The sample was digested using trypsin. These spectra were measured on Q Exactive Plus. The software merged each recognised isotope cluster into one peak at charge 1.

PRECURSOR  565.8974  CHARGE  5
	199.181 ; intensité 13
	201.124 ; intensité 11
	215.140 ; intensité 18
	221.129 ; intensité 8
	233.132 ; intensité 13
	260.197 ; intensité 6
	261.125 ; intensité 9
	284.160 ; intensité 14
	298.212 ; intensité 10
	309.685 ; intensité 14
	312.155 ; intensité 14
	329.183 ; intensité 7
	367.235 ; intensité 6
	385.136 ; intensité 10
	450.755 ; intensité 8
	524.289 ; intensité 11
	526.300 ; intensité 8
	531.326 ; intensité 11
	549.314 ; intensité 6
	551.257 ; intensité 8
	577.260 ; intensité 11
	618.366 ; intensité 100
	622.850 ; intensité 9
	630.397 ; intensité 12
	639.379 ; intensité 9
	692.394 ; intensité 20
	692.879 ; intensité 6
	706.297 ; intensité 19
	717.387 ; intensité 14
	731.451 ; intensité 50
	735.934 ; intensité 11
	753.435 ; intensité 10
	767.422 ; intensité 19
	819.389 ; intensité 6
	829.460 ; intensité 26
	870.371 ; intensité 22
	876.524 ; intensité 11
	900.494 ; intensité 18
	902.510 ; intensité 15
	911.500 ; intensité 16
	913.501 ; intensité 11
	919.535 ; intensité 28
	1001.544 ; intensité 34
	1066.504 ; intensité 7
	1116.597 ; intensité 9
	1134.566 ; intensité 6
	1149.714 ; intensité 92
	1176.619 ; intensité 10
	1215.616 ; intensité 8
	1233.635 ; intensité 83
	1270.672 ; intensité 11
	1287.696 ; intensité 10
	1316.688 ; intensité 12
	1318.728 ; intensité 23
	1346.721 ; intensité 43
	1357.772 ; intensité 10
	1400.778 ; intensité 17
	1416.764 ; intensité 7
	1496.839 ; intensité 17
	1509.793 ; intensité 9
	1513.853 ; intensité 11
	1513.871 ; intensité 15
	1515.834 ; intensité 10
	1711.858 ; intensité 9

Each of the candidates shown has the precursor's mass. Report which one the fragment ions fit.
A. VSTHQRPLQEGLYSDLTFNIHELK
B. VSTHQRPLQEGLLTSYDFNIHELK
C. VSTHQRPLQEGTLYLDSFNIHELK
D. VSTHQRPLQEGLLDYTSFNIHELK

Answer A: VSTHQRPLQEGLYSDLTFNIHELK. Ion types: b and y; matched: 14 for A, 10 for B, 10 for C and 10 for D.

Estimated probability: 0.99
Labelled peaks:
260.197  y2
450.755  y7^2
524.289  b9^2
526.300  y4
639.379  y5
753.435  y6
900.494  y7
1001.544  y8
1176.619  b10
1215.616  b11-H2O
1233.635  b11
1316.688  y11
1318.728  a12
1346.721  b12
1509.793  b13
1711.858  b15